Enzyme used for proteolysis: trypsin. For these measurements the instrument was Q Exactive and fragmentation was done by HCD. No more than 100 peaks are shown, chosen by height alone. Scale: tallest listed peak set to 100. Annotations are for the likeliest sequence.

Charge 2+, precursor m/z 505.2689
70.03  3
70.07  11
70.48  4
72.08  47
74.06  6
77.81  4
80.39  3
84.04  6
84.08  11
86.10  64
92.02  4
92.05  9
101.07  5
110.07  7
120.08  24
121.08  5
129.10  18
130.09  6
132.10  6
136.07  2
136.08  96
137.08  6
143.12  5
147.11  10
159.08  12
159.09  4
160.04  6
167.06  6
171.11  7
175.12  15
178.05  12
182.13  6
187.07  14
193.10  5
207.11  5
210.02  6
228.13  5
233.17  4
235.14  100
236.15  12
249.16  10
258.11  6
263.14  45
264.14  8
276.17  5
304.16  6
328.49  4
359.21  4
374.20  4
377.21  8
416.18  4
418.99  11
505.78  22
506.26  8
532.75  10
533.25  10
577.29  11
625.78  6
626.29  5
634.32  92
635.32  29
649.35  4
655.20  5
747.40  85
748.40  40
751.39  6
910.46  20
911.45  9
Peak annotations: 175.12 y1+; 276.17 y2+; 377.21 y3+; 577.29 y5+; 634.32 y6+; 747.40 y7+; 374.20 y7++; 910.46 y8+; 263.14 b2+; 359.21 y3-H2O+; 235.14 a2+; 143.12 internal LG-CO; 171.11 internal LG; 258.11 internal GAE; 72.08 Imm-V; 74.06 Imm-T; 84.04 Imm-E-H2O; 86.10 Imm-L/I; 136.08 Imm-Y; 137.08 Imm-Y M+1; 236.15 a2+ M+1; 264.14 b2+ M+1; 635.32 y6+ M+1; 748.40 y7+ M+1; 911.45 y8+ M+1
Candidates:
#1 VYLGAETTR, 0.85
#2 none of these, 0.15
Modifications: none
Chemical formula: C44H72N12O15
Bonds covered: 7 of 8
Residues the ladder does not order: A5-E6